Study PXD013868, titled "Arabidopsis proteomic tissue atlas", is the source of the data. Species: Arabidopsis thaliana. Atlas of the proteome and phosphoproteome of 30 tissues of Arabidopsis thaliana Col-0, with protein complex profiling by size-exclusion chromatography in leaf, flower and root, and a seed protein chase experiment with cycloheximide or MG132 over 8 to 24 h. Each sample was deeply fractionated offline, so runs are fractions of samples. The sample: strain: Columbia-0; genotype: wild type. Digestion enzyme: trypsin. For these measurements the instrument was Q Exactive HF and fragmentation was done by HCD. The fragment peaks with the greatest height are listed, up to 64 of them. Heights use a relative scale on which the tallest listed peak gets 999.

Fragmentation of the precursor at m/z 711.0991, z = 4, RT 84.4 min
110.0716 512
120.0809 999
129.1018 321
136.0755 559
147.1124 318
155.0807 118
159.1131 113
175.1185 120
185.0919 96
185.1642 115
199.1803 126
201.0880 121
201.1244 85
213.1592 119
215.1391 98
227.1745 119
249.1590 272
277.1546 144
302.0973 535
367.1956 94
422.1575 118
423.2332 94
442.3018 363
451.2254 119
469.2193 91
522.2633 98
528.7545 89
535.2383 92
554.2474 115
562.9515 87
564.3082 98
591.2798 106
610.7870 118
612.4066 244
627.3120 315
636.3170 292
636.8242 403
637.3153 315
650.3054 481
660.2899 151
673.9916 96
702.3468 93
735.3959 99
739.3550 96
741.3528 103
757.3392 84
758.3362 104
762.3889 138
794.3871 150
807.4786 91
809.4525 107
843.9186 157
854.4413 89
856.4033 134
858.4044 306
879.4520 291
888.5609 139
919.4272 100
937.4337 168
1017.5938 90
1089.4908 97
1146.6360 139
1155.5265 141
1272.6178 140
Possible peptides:
#1 EAIHATEQGFAVGM[+15.9949]HAALHINPYYGK | 90%
Modified residues: oxidation on M14; Matched intensity: 42%; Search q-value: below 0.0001; Residues the ladder does not order: E1-A2, I3-H4, T6-G9, G13-H19, P22-Y23, Y24-G25
Peak assignments: 147.11 = y1, 367.20 = y3, 627.31 = y5, 741.35 = y6, 854.44 = y7, 794.39 = y14^2+, 843.92 = y15^2+, 562.95 = y15^3+, 879.45 = y16^2+, 201.09 = b2, 451.23 = b4, 522.26 = b5, 937.43 = b9, 469.22 = b9^2+, 1155.53 = b11, 129.10 = y1-H2O, 762.39 = y14-CH4SO^2+, 919.43 = b9-H2O, 423.23 = a4, 110.07 = Imm-H, 120.08 = Imm-F, 136.08 = Imm-Y
Probable second peptide in the scan: IYEEYLAVPVVK (2+, m/z 711.90): 277.15 = b2, 442.30 = y4, 535.24 = b4, 612.41 = y6, 1017.59 = y9, 1146.64 = y10